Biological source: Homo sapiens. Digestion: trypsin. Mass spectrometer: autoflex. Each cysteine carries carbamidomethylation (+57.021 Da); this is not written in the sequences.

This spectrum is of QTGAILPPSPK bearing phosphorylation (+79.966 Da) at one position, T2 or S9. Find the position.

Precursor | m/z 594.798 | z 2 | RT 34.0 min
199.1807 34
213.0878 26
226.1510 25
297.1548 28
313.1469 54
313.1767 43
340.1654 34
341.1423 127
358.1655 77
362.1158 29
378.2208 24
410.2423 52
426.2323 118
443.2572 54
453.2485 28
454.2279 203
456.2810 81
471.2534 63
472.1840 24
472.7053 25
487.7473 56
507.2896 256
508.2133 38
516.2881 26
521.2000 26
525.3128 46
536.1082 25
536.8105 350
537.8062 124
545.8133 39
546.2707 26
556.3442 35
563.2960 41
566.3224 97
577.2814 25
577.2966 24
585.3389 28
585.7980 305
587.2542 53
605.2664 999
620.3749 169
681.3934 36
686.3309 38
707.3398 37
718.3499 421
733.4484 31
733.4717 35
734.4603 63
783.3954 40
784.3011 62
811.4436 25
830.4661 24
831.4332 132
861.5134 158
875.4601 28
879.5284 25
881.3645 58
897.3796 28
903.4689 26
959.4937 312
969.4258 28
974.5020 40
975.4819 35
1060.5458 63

Take y(5) at 605.2664, y(6) at 718.3499 and y(9) at 959.4937: this evidence fits S9 and not T2. Result: site S9, QTGAILPPS[Phospho]PK.

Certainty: 0.99
Assigned peaks: 508.21: y(4); 605.27: y(5); 718.35: y(6); 831.43: y(7); 959.49: y(9); 1060.55: y(10); 358.17: b(4); 471.25: b(5); 681.39: b(7); 410.24: y(4)-H3PO4; 507.29: y(5)-H3PO4; 587.25: y(5)-H2O; 620.37: y(6)-H3PO4; 733.45: y(7)-H3PO4; 861.51: y(9)-H3PO4; 213.09: b(2)-NH3; 341.14: b(4)-NH3; 453.25: b(5)-H2O; 454.23: b(5)-NH3; 566.32: b(6)-H2O; 443.26: a(5); 545.81: parent-H3PO4++; 585.80: parent-H2O++